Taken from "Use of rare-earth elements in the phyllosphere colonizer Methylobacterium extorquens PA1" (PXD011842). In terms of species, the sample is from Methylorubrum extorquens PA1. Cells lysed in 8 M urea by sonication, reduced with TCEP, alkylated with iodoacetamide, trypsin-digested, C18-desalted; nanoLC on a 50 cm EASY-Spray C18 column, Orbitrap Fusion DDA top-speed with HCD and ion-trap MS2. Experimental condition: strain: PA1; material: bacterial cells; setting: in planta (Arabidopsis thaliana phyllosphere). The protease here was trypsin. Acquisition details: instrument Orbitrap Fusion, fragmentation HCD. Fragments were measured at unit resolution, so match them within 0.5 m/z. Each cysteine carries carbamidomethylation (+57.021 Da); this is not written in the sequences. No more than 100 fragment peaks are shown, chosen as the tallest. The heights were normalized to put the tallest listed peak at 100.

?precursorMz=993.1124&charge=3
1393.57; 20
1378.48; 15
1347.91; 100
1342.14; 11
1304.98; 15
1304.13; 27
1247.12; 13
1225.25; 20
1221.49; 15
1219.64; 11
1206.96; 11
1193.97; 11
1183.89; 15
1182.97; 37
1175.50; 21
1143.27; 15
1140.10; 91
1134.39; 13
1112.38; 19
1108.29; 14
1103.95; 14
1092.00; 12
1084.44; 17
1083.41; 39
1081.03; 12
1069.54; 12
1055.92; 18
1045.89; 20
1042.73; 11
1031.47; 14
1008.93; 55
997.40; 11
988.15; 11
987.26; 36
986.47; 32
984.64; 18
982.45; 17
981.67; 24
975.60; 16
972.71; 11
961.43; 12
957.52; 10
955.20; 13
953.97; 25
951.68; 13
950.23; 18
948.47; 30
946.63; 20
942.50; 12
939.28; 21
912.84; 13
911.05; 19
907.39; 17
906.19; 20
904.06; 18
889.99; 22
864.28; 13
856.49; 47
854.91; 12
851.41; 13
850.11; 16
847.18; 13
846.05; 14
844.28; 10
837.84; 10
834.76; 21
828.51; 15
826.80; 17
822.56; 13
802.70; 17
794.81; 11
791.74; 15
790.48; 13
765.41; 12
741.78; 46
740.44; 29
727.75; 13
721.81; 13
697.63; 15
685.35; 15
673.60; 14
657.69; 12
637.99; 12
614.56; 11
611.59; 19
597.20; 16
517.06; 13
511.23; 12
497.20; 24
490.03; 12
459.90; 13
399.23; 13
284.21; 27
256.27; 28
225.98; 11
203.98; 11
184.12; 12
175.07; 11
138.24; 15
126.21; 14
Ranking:
#1 PWSNQSGGGGGPWGRPGGGGGGNGGGPWGGGGGGK - 90%
Mods: none | Calculated mass: 2976.3149 Da | Mass error: +0.2 ppm | Intensity explained: 22% | Bond coverage: 9 of 34 | Precursor neutral mass: 2976.315 Da | Order not fixed by the main ion series: P1-W2, S6-P12, W13-G14, P16-G20, G21-G33, G34-K35
Peak labels:
y2: 203.98
y21²⁺: 826.80
y23²⁺: 948.47
y30²⁺: 1182.97
y31²⁺: 1247.12
y32²⁺: 1304.13
y33²⁺: 1347.91
b2: 284.21
b15²⁺: 741.78
b20²⁺: 904.06
b23-H2O²⁺: 1008.93
precursor-H2O³⁺: 987.26